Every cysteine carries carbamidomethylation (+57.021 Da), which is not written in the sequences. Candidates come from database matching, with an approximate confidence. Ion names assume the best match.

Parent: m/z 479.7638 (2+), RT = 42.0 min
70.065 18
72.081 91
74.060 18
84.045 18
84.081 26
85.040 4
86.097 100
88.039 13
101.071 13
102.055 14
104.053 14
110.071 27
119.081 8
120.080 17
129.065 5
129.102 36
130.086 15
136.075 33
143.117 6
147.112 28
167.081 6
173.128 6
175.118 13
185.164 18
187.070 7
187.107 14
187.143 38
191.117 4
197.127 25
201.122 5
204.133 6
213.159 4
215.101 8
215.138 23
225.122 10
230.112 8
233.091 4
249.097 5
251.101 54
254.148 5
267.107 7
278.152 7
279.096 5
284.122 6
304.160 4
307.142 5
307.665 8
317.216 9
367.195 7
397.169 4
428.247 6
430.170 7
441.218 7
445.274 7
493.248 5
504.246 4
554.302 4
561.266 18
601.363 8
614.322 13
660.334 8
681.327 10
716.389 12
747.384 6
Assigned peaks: y1 = 147.112, y3 = 317.216, y4 = 445.274, y6 = 601.363, y7 = 716.389, y1-H2O = 129.102, y1-NH3 = 130.086, y4-NH3 = 428.247, b2-H2O = 225.122, b4-H2O = 397.169, a1 = 102.055, a2 = 215.138, immonium V = 72.081, immonium E-H2O = 84.045, immonium K-NH3 = 84.081, immonium L/I = 86.097, immonium D = 88.039, immonium Q = 101.071
Plausible peptides: {"ELDGVQGIK": "99%"}
Monoisotopic mass: 957.5131 Da; Mass error: -0.1 ppm; Share of listed intensity explained: 46%; Cleavages seen: 5 of 8; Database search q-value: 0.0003; Protein: Dehydrogenase/reductase SDR family member 6 (BDH2, A0A671WXL2); Residues: 45-53; Precursor neutral mass: 957.513 Da; Residues whose order the peaks leave open: E1-L2, G4-V5, G7-I8

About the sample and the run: Sample from Sparus aurata. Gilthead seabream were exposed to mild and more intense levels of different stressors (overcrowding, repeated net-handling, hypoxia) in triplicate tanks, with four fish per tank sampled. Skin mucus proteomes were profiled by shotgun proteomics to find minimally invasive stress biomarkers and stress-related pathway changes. Proteolytic enzyme: trypsin. The instrument in this experiment was Q Exactive.